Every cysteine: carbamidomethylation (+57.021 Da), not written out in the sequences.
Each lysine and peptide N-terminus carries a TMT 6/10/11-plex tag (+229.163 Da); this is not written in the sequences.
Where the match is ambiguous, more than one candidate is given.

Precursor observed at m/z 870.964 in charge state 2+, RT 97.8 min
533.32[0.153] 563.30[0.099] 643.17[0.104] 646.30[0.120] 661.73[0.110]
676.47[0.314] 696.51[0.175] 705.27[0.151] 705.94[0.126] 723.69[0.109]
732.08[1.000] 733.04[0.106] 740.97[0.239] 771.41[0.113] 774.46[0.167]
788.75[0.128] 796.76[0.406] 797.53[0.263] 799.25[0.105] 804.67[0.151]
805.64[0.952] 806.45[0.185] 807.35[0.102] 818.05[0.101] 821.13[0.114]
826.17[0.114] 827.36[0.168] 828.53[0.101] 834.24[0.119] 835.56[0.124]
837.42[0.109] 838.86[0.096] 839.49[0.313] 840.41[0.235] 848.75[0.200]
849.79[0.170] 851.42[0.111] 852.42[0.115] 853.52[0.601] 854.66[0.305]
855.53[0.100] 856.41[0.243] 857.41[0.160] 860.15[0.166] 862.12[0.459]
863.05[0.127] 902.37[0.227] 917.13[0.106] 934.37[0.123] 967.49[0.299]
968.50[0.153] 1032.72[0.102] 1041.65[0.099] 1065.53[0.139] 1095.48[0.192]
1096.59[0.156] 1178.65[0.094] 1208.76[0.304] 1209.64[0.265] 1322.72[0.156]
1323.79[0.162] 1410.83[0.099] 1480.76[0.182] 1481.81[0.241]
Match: FWLYQQLNSAEL (prob. 99%)
Modified residues: only the fixed ones
Formula: C80[13C]4H122N17[15N]O22
Theoretical neutral mass: 1739.9086 Da
Explained intensity: 31%
Backbone bonds with an ion: 8 of 11
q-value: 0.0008
Source protein: ADP-ribose pyrophosphatase (Synpcc7942_2271, Q31KW8)
Residues: 172-183
Neutral mass: 1739.913 Da
Specificity: one end was not made by the enzyme
Order taken from the database: F1-W2, S9-A10, E11-L12
What each peak is: 533.32 (y5); 563.30 (b2); 646.30 (y6); 676.47 (b3); 774.46 (y7); 839.49 (b4); 862.12 (precursor-H2O++); 902.37 (y8); 967.49 (b5); 968.50 (b5 isotope); 1065.53 (y9); 1095.48 (b6); 1096.59 (b6 isotope); 1178.65 (y10); 1208.76 (b7); 1209.64 (b7 isotope); 1322.72 (b8); 1323.79 (b8 isotope); 1480.76 (b10)

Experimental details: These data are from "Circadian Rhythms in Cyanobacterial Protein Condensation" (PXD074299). The material is from Synechococcus elongatus PCC 7942 = FACHB-805. Recorded for this sample: strain: PCC 7942; time: dawn; extract: insoluble pellet fraction. Proteolysis: trypsin. Mass spectrometer: Orbitrap Fusion Lumos. Fragmentation method: CID. MS2 resolution: low (0.5 m/z tolerance).